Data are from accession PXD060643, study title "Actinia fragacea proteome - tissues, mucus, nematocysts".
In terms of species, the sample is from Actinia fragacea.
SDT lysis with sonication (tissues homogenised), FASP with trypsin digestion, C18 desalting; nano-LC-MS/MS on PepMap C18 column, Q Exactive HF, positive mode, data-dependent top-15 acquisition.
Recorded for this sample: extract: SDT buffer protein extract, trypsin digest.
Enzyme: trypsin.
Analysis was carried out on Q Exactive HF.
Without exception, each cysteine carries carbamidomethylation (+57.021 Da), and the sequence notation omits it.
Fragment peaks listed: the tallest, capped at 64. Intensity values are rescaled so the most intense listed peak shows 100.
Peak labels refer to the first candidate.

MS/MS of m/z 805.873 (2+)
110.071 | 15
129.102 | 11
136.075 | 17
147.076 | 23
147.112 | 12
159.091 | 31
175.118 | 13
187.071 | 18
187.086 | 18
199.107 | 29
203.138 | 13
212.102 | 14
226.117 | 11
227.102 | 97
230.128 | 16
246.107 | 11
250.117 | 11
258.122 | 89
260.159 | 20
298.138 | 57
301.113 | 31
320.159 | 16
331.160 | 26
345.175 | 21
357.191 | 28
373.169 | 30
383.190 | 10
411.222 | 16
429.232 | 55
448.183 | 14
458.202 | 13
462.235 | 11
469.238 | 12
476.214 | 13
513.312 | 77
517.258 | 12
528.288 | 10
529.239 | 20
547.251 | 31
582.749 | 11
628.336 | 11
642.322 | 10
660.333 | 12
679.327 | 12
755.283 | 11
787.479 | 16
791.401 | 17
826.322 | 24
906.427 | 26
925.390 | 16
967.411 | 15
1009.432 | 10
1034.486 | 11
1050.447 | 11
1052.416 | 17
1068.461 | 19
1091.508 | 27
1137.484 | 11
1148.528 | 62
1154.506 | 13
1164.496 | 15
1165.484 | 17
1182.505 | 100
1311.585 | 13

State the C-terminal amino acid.
Leucine or isoleucine, written L/I.

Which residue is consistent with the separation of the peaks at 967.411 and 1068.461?
Peak-to-peak difference 101.050; matches threonine (T), residue mass 101.048.

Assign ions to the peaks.
203.138 (y2 +AL); 429.232 (y4 +PE); 258.122 (b2 +AW); 357.191 (b3 +V); 679.327 (b7); 967.411 (b9 +CQ); 1068.461 (b10 +T); 1182.505 (b11 +N); 411.222 (y4-H2O); 331.160 (b7-H2O^2); 1050.447 (b10-H2O); 1164.496 (b11-H2O); 1165.484 (b11-NH3); 582.749 (b11-H2O^2); 230.128 (a2); 1154.506 (a11); 298.138 (internal PEA); 110.071 (H immonium); 159.091 (W immonium)

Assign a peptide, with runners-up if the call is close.
AWVAGGHCQTNPEAL
Posterior probability: 0.99

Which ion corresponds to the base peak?
Identity of m/z 1182.505: b11 - the first 11 residues (AWVAGGHCQTN), charge 1+.

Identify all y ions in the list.
y2 and y4.

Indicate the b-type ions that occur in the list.
b2, b3, b7, b9, b10 and b11.